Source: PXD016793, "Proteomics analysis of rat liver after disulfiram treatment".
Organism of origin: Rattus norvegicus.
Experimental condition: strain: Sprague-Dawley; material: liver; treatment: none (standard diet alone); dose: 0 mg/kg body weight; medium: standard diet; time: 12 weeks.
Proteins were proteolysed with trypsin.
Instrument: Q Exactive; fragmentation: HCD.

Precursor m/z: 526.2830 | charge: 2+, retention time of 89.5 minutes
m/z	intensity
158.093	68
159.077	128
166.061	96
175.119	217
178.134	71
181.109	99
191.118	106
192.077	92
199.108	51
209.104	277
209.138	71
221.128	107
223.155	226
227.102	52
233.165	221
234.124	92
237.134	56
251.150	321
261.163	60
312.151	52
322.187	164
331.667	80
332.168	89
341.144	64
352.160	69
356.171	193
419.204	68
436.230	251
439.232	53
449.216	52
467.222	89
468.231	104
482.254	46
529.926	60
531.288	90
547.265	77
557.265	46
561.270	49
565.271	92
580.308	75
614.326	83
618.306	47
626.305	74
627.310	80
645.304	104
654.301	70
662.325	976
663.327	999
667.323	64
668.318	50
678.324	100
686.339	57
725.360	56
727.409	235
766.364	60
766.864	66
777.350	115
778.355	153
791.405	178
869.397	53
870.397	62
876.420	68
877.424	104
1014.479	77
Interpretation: FILM[+15.9949]EINR (fairly high, 90%)
Mods: oxidation on M4
Monoisotopic mass: 1050.5532 Da
Mass error: -1.7 ppm
Explained intensity: 15%
Bond coverage: 4 of 7
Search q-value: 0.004
Neutral mass: 1050.551 Da
Fragment annotation:
158.093	68	y1-NH3
159.077	128	?
166.061	96	?
175.119	217	y1
178.134	71	?
181.109	99	?
191.118	106	?
192.077	92	?
199.108	51	?
209.104	277	?
209.138	71	?
221.128	107	?
223.155	226	?
227.102	52	?
233.165	221	a2
234.124	92	?
237.134	56	?
251.150	321	?
261.163	60	b2
312.151	52	?
322.187	164	?
331.667	80	?
332.168	89	?
341.144	64	?
352.160	69	?
356.171	193	?
419.204	68	?
436.230	251	?
439.232	53	?
449.216	52	?
467.222	89	?
468.231	104	?
482.254	46	?
529.926	60	?
531.288	90	y4
547.265	77	?
557.265	46	?
561.270	49	?
565.271	92	?
580.308	75	?
614.326	83	y5-CH4SO
618.306	47	?
626.305	74	?
627.310	80	?
645.304	104	?
654.301	70	?
662.325	976	?
663.327	999	?
667.323	64	?
668.318	50	?
678.324	100	y5
686.339	57	?
725.360	56	?
727.409	235	y6-CH4SO
766.364	60	?
766.864	66	?
777.350	115	?
778.355	153	?
791.405	178	y6
869.397	53	?
870.397	62	?
876.420	68	?
877.424	104	?
1014.479	77	?